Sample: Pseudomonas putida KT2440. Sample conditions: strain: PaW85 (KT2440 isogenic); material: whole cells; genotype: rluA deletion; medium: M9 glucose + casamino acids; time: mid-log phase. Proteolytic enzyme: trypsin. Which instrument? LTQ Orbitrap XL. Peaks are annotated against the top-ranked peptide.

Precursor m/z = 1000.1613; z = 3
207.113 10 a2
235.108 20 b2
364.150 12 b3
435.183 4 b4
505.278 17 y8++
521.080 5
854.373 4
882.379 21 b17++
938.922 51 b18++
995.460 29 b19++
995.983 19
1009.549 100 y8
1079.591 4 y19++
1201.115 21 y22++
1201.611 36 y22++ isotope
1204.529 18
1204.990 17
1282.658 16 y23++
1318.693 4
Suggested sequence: YAEAYGAN[Deamidated]GHRVESAEGLLPLLEHC[Carbamidomethyl]IK (0.80); alternatively none of these (0.20)
Measured neutral mass: 2997.462 Da